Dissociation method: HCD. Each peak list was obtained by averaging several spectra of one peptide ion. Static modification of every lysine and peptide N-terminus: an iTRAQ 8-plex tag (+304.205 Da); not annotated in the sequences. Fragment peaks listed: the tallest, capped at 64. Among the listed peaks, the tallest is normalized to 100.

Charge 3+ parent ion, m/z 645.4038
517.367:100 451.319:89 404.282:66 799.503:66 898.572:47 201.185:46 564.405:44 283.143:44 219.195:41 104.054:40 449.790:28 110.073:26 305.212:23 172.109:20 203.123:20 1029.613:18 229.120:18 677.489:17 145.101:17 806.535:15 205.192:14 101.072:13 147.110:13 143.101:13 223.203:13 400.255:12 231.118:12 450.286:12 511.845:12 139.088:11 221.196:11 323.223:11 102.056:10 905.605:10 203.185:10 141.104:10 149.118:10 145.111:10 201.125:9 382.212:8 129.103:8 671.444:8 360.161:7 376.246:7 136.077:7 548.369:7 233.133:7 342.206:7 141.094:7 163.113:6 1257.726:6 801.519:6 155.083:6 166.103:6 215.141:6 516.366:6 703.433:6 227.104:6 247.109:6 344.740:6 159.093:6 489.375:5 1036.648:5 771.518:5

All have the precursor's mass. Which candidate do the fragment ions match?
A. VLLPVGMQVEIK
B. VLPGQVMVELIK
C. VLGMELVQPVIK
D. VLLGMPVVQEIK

B; VLPGQVMVELIK.

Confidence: almost certain
Ion assignments: Imm-Q 101.072 | Imm-E 102.056 | Imm-M 104.054 | int PG 155.083 | int VE-CO 201.125 | int VM-CO 203.123 | int VE 229.120 | int VM 231.118 | int PGQ 283.143 | whole tag 305.212 | int VEL 342.206 | int MVE 360.161 | int PGQV 382.212 | b1 404.282 | y1 451.319 | a2 489.375 | b2 517.367 | y2 564.405 | b4 671.444 | y3 677.489 | a5 771.518 | b5 799.503 | y4 806.535 | b6 898.572 | y5 905.605 | b7 1029.613 | y6 1036.648 | b9 1257.726